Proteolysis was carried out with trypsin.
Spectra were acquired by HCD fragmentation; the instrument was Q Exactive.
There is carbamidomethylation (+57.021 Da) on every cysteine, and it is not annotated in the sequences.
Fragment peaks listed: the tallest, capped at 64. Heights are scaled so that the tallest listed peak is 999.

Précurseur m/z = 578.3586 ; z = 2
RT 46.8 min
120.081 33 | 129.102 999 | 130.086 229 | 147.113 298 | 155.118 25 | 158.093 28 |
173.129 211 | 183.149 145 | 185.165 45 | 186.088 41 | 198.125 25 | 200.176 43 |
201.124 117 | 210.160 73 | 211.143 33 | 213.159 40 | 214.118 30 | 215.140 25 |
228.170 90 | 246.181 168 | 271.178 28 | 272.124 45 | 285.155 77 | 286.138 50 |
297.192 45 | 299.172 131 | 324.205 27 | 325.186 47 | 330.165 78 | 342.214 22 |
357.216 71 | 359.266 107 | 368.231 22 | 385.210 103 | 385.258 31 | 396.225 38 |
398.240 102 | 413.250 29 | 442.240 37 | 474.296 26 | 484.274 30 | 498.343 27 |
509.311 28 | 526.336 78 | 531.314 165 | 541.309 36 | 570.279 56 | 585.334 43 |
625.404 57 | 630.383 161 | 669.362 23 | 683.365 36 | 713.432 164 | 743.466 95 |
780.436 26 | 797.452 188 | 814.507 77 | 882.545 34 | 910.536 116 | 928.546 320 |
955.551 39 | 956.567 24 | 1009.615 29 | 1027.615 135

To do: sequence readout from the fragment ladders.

Charge 2+ and m/z 578.3586 put the neutral mass of the precursor at 1154.703 Da.

y series | from C-terminus | start H2O + H+ (19.018):
y1 147.113: +128.095 = K
y2 246.181: +99.068 = V
y3 359.266: +113.085 = L/I
y4 474.296: +115.030 = D
y5 531.314: +57.018 = G
y6 630.383: +99.069 = V
y7 743.466: +113.083 = L/I
y8 814.507: +71.041 = A
y9 928.546: +114.039 = N
y10 1027.615: +99.069 = V
Going from the last y ion to the whole peptide (MH+): 128.09 = K

b series, read from the N-terminus, beginning at a proton (1.007):
b2 228.170: +227.163 = possibly K + V
b3 342.214: +114.044 = N
b4 413.250: +71.036 = A
b5 526.336: +113.086 = L/I
b6 625.404: +99.068 = V
b8 797.452: +172.048 = possibly D + G
b9 910.536: +113.084 = L/I
Last b ion to MH+ minus water: 227.16 = possibly K + V

We match the spectrum to KVNALVGDIVK, calculated mass 1154.702 Da. Telling L from I takes more than these masses.

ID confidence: 0.99
Ions assigned: 147.11 = y1 +K; 246.18 = y2 +V; 359.27 = y3 +I; 474.30 = y4 +D; 531.31 = y5 +G; 630.38 = y6 +V; 743.47 = y7 +L; 814.51 = y8 +A; 928.55 = y9 +N; 1027.62 = y10 +V; 228.17 = b2 +KV; 342.21 = b3 +N; 413.25 = b4 +A; 526.34 = b5 +L; 625.40 = b6 +V; 797.45 = b8 +GD; 910.54 = b9 +I; 129.10 = y1-H2O; 130.09 = y1-NH3; 210.16 = b2-H2O; 211.14 = b2-NH3; 324.21 = b3-H2O; 325.19 = b3-NH3; 396.23 = b4-NH3; 509.31 = b5-NH3; 200.18 = a2; 385.26 = a4; 498.34 = a5; 882.55 = a9; 158.09 = int. NA-CO; 185.17 = int. LV-CO; 186.09 = int. NA; 213.16 = int. LV; 214.12 = int. VN; 272.12 = int. VGD; 285.16 = int. VNA; 286.14 = int. GDI; 299.17 = int. NAL; 385.21 = int. LVGD; 398.24 = int. VNAL